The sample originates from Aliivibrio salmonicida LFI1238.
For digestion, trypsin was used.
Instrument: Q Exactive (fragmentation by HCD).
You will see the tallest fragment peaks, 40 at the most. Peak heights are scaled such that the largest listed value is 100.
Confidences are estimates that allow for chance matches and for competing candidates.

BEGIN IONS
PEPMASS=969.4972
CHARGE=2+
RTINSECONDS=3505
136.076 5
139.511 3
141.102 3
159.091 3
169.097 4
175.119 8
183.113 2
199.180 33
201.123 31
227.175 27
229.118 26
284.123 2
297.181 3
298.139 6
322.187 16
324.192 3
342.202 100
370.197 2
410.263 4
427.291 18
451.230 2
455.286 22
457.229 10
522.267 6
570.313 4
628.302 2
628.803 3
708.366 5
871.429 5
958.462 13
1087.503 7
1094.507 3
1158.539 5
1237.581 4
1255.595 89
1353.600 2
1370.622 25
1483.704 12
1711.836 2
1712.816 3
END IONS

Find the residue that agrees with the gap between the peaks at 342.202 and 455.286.
The spacing of 113.084 matches leucine or isoleucine (L/I), whose residue mass is 113.084.

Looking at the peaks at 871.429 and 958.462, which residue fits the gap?
Peak-to-peak difference 87.033; matches serine (S), residue mass 87.032.

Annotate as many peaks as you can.
175.119 is y1 +R | 322.187 is y2 +F | 451.230 is y3 +E | 522.267 is y4 +A | 708.366 is y6 +SV | 871.429 is y7 +Y | 958.462 is y8 +S | 1087.503 is y9 +E | 1158.539 is y10 +A | 1255.595 is y11 +P | 628.302 is y11^2+ | 1370.622 is y12 +D | 1483.704 is y13 +L | 227.175 is b2 +LI | 342.202 is b3 +D | 455.286 is b4 +I | 1237.581 is y11-H2O | 1353.600 is y12-NH3 | 324.192 is b3-H2O | 199.180 is a2 | 427.291 is a4 | 141.102 is internal PA-CO | 169.097 is internal PA | 201.123 is internal ID-CO | 229.118 is internal ID | 284.123 is internal DPA | 298.139 is internal PAE | 457.229 is internal DILD | 136.076 is imm. Y | 628.803 is y11^2+ 13C

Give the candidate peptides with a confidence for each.
LIDILDPAESYSVAEFR (near certain, 99%)

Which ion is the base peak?
Identity of m/z 342.202: b3 - the first 3 residues (LID), charge 1+.